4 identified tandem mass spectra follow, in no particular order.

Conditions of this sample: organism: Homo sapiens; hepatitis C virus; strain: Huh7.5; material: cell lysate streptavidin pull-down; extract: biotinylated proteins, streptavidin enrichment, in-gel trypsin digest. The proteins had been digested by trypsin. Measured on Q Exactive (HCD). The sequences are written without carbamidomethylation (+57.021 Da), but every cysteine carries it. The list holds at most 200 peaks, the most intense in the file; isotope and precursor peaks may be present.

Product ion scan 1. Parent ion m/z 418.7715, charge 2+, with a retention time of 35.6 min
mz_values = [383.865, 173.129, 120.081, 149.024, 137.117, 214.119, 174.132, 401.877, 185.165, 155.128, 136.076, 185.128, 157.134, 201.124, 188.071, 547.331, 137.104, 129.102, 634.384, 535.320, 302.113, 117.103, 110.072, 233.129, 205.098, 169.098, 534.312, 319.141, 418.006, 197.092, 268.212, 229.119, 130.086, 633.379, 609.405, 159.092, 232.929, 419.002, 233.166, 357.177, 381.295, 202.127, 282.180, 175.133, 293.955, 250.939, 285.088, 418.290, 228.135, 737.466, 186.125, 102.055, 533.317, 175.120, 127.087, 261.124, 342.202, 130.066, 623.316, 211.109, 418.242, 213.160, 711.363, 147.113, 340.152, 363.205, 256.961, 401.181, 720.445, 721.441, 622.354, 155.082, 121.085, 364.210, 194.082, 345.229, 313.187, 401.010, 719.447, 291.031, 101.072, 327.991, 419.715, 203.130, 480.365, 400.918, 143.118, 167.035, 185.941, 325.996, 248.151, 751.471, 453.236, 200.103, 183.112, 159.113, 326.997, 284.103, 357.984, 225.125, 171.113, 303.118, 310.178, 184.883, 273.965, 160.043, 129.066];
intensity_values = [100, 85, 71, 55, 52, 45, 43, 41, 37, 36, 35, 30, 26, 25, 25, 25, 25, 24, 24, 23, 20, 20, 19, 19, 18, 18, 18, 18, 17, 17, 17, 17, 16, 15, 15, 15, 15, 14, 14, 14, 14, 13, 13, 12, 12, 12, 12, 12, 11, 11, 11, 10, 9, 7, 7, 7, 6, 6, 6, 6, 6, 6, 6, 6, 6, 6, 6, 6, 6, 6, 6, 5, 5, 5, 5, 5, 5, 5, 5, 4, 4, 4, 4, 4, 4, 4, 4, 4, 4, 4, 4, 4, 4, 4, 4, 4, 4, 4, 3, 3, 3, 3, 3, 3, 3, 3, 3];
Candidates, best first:
1. VQEVLLK[+8.0142] 0.90
Matched peaks:
immonium Q	101.072
immonium E	102.055
y1-18	137.117
y1	155.128
b2-17	211.109
b2	228.135
y2	268.212
b3-17	340.152
b3	357.177
y3	381.295
y4	480.365
y5	609.405
y6-17	720.445
y6	737.466

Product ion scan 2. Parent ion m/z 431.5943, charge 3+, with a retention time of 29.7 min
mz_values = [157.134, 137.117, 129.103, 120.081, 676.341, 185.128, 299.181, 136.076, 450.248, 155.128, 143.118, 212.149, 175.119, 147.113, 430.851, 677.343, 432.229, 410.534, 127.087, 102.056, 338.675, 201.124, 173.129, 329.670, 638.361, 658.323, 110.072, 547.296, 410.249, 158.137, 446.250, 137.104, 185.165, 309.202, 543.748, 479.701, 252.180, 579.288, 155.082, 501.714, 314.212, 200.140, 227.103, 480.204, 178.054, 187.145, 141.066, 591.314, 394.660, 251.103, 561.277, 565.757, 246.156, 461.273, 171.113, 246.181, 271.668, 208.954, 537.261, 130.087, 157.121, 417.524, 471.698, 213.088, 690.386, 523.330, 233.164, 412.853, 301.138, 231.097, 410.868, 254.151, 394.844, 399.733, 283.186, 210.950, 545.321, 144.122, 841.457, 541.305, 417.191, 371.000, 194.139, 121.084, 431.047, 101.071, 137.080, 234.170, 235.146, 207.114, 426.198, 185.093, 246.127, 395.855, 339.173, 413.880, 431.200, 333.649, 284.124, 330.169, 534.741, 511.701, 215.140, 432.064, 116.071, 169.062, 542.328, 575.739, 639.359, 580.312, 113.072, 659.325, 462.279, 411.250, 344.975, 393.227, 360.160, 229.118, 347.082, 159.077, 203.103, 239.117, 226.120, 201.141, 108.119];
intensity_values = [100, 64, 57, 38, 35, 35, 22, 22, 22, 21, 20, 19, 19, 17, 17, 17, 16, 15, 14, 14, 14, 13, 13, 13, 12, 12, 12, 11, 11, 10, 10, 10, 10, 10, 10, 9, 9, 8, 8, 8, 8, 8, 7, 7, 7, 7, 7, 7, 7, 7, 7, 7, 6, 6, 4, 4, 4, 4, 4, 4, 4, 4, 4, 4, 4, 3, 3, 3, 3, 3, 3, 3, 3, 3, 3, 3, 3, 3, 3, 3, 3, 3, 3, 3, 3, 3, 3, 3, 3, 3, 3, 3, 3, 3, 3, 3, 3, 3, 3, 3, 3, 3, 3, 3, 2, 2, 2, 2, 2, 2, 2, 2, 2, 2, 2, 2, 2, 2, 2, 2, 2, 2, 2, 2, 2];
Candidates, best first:
1. GK[+8.0142]K[+8.0142]PDIDITGPK[+8.0142] 0.90
Matched peaks:
y1-18	137.117
y1	155.128
b2	194.139
y2-18	234.170
y2	252.180
b5^2	271.668
y3	309.202
y4-17	393.227
y4	410.249
y4 13C	411.250
y5	523.330
b5	542.328
y6	638.361
y6 13C	639.359

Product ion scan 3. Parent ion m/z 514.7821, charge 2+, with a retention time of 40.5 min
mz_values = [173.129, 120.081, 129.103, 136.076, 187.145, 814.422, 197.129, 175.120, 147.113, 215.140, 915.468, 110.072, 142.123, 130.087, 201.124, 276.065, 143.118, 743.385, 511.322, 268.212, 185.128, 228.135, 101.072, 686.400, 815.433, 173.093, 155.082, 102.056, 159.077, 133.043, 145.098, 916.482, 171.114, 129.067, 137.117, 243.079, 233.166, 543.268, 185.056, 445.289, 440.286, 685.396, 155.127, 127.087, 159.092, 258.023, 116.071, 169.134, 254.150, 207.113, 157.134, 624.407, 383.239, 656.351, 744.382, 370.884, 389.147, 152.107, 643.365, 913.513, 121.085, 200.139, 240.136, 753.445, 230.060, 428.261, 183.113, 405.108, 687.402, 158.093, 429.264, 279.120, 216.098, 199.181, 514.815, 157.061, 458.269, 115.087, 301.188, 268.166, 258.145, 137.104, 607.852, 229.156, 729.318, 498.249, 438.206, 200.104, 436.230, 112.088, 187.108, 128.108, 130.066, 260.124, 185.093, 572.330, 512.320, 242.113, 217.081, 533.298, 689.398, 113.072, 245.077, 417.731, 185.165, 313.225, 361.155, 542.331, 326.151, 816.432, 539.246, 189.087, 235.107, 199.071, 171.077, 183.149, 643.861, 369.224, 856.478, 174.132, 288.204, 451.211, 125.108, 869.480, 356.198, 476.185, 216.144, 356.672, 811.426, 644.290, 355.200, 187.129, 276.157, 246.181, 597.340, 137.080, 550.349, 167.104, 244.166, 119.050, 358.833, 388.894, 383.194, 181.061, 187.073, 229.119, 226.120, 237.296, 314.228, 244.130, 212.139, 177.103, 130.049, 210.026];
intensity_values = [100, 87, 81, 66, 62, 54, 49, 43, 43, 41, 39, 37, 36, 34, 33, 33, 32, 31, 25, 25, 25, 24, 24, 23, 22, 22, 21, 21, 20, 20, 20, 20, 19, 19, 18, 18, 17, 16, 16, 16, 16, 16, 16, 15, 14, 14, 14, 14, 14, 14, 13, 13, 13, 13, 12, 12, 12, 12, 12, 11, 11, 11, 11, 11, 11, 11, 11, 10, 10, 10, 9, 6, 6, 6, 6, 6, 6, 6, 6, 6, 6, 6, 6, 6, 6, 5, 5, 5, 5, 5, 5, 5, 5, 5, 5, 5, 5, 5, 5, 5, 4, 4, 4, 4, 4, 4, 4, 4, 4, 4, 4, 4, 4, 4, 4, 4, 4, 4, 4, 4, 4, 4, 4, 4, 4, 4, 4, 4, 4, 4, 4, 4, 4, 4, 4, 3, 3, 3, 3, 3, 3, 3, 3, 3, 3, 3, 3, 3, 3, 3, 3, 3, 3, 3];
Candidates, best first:
1. ITASLCDLK[+8.0142] 0.99
Matched peaks:
immonium C(cam)	133.043
y1-18	137.117
y1	155.127
a2	187.145
b2-18	197.129
b2	215.140
b2 13C	216.144
b3-18	268.166
y2	268.212
b4-18	355.200
y3	383.239
y4	543.268
y5	656.351
y6	743.385
y6 13C	744.382
y7	814.422
y7 13C	815.433
y7 13C2	816.432
y8	915.468

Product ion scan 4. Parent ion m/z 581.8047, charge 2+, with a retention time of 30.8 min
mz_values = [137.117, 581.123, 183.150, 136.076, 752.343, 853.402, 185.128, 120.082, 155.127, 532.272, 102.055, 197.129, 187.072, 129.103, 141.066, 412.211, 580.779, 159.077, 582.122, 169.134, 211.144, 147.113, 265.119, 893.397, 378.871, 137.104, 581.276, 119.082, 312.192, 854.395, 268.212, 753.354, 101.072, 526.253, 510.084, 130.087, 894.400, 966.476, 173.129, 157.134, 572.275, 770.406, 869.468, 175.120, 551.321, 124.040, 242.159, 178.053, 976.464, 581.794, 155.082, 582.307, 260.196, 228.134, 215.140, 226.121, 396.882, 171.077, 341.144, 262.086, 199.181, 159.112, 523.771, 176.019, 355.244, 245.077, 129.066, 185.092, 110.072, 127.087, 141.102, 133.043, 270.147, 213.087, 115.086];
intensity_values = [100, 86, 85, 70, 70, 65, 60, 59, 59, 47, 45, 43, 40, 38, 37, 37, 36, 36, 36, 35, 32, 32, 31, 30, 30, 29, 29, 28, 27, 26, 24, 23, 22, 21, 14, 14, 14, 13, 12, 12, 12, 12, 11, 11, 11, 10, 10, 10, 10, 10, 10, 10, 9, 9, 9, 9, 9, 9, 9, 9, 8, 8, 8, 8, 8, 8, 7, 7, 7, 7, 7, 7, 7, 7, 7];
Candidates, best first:
1. VPITPENPCK[+8.0142] 0.99
Matched peaks:
immonium E	102.055
immonium C(cam)	133.043
y1-18	137.117
y1	155.127
a2	169.134
b2	197.129
internal-PIT	312.192
internal-PEN	341.144
y3	412.211
y4	526.253
y9^2	532.272
y6	752.343
y7	853.402
y8	966.476